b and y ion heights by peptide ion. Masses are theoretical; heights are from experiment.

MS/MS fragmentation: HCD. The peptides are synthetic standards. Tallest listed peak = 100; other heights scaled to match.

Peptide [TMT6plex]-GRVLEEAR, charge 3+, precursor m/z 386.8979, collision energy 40
175.119	100	y1
222.150	35	b2^2+
246.156	92	y2
271.684	6	b3^2+
287.192	18	b1
328.226	13	b4^2+
375.199	30	y3
392.748	25	b5^2+
436.751	2	y7^2+
457.269	14	b6^2+
492.787	2	b7^2+
504.241	43	y4
617.325	35	y5
716.394	17	y6
784.488	2	b5

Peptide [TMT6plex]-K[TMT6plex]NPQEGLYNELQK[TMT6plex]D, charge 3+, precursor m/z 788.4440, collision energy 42
134.045	4	y1
294.218	25	b1^2+
351.239	56	b2^2+
399.766	15	b3^2+
463.795	100	b4^2+
491.303	36	y2
528.316	48	b5^2+
556.827	81	b6^2+
587.428	41	b1
613.369	23	b7^2+
619.361	21	y3
694.901	6	b8^2+
701.471	26	b2
732.445	18	y4
751.922	10	b9^2+
798.524	2	b3
816.443	4	b10^2+
861.488	6	y5
975.531	8	y6
1055.625	5	b5
1112.646	7	b6
1138.594	5	y7
1225.730	3	b7
1308.700	2	y9

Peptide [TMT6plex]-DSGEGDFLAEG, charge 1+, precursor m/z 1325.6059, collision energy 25
345.197	18	b1
432.229	9	b2
489.251	6	b3
618.293	31	b4
675.315	8	b5
790.342	100	b6
894.384	1	y9
937.410	38	b7
981.416	4	y10
1050.494	60	b8
1121.531	42	b9
1250.574	37	b10

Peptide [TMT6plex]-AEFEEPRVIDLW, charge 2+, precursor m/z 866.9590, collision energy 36
205.097	9	y1
301.207	17	b1
318.181	2	y2
430.250	16	b2
544.782	9	b7^2+
577.318	9	b3
594.317	4	b8^2+
650.859	4	b9^2+
706.361	29	b4
708.372	100	b10^2+
764.914	7	b11^2+
835.404	73	b5
898.515	72	y7
1027.557	9	y8
1156.600	5	y9
1187.626	2	b8
1303.668	12	y10
1415.737	4	b10
1432.711	10	y11

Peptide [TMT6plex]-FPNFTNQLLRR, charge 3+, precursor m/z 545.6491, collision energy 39
166.114	2	y2^2+
175.119	80	y1
222.656	3	y3^2+
279.198	5	y4^2+
331.220	4	y2
343.227	5	y5^2+
377.239	95	b1
400.248	8	y6^2+
444.304	9	y3
450.772	8	y7^2+
474.291	4	b2
524.307	10	y8^2+
557.388	7	y4
581.328	6	y9^2+
588.334	100	b3
629.854	95	y10^2+
685.447	4	y5
730.914	18	b10^2+
735.403	28	b4
799.490	5	y6
836.450	8	b5
900.537	3	y7
950.493	6	b6
1078.552	2	b7
1304.720	1	b9

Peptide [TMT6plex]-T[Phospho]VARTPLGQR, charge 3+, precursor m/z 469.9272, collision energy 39
175.119	68	y1
285.672	28	y5^2+
303.178	3	y2
336.195	2	y6^2+
360.199	39	y3
369.199	15	b4^2+
411.184	11	b1
414.246	9	y7^2+
419.723	4	b5^2+
449.764	24	y8^2+
473.283	30	y4
499.299	18	y9^2+
510.253	2	b2
524.791	3	b7^2+
553.302	14	b8^2+
570.336	100	y5
581.290	5	b3
617.331	2	b9^2+
671.383	25	y6

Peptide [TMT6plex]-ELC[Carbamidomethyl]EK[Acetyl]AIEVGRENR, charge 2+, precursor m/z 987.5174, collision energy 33
175.119	40	y1
289.162	67	y2
359.213	62	b1
418.204	12	y3
472.297	33	b2
574.306	13	y4
631.327	16	y5
632.328	28	b3
730.395	54	y6
761.370	46	b4
808.415	100	y13^2+
859.438	17	y7
900.462	70	b13^2+
931.476	45	b5
972.522	13	y8
1002.513	55	b6
1043.559	13	y9
1115.597	42	b7
1213.665	22	y10
1244.639	57	b8
1556.830	11	b11
1799.916	16	b13

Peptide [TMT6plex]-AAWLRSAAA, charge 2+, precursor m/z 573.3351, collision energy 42
161.092	28	y2
232.129	2	y3
301.207	37	b1
319.161	2	y4
372.244	61	b2
414.258	40	b5^2+
457.774	10	b6^2+
475.262	10	y5
493.293	10	b7^2+
528.811	9	b8^2+
558.324	100	b3
588.346	9	y6
671.408	34	b4
774.426	13	y7
845.463	22	y8

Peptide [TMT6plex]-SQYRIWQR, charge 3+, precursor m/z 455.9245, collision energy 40
175.119	100	y1
303.178	25	y2
317.202	37	b1
379.725	3	y5^2+
382.716	67	b4^2+
439.258	11	b5^2+
445.261	73	b2
461.256	6	y6^2+
489.257	69	y3
525.286	5	y7^2+
532.298	11	b6^2+
596.327	11	b7^2+
602.341	49	y4
608.324	26	b3
764.425	3	b4

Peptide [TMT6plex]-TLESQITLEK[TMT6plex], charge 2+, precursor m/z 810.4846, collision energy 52
331.218	100	b1
376.276	23	y1
444.302	37	b2
505.318	8	y2
573.345	52	b3
618.402	4	y3
660.377	23	b4
719.450	3	y4
788.435	12	b5
901.519	3	b6

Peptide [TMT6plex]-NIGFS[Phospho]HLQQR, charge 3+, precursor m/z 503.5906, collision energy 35
175.119	53	y1
303.178	16	y2
341.193	20	y5^2+
344.213	34	b1
431.236	77	y3
457.297	27	b2
514.319	58	b3
544.320	100	y4
661.387	20	b4
681.379	8	y5

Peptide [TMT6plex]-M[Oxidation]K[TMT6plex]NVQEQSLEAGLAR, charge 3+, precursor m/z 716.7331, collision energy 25
175.119	35	y1
246.156	8	y2
367.735	10	b2^2+
377.206	8	b1
416.262	18	y4
424.757	19	b3^2+
474.291	78	b4^2+
487.299	87	y5
538.320	86	b5^2+
602.842	83	b6^2+
666.871	78	b7^2+
710.387	53	b8^2+
729.425	29	y7
766.929	46	b9^2+
816.457	57	y8
831.450	100	b10^2+
866.969	24	b11^2+
886.497	26	y14^2+
895.480	44	b12^2+
944.516	51	y9
952.022	32	b13^2+
987.540	45	b14^2+
1073.559	50	y10
1201.617	45	y11

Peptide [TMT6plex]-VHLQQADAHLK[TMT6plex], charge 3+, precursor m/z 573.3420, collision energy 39
233.652	6	b2^2+
313.713	38	y3^2+
329.239	21	b1
349.232	8	y4^2+
354.224	26	b4^2+
376.276	86	y1
406.745	10	y5^2+
418.253	16	b5^2+
453.772	9	b6^2+
466.298	58	b2
489.360	100	y2
511.285	26	b7^2+
579.382	31	b3
615.333	8	b9^2+
626.419	30	y3
695.394	8	y10^2+
697.456	20	y4
707.440	24	b4
812.483	9	y5
835.499	7	b5
1021.563	16	b7
1092.600	15	b8